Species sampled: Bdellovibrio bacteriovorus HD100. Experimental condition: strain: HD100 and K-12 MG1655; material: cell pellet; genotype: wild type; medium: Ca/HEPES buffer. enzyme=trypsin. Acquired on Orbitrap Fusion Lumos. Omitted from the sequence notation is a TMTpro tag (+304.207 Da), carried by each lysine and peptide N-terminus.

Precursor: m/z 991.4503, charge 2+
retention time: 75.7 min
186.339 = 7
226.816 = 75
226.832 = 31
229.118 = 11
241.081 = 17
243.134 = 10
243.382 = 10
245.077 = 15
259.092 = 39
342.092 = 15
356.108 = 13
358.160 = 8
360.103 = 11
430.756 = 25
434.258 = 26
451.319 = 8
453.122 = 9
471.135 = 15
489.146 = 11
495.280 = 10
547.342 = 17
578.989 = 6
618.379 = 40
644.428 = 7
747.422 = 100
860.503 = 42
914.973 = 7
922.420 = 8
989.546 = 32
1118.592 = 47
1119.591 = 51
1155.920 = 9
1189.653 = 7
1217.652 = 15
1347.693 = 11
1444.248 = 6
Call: ELAELEEVEEDDEE
Estimated confidence: very high
Could also be: none found
PTMs: only the fixed ones
Elemental formula: C76[13C]7H129N15[15N]2O38
Backbone bonds with an ion: 8 of 13
Protein: Translation initiation factor IF-3 (infC, Q6MMK9)
Location: 165-178
Taxon: Bdellovibrio bacteriovorus
Peak labels:
- b1, 434.258
- b2, 547.342
- b3, 618.379
- b4, 747.422
- b5, 860.503
- b6, 989.546
- b7, 1118.592
- b8, 1217.652
- y2-H2O, 259.092
- y4-H2O, 489.146
- internal EV, 229.118
- internal EL, 243.134
- internal ED, 245.077
- internal EDD-H2O, 342.092
- internal EEV, 358.160
- internal EDD, 360.103
- b7 isotope, 1119.591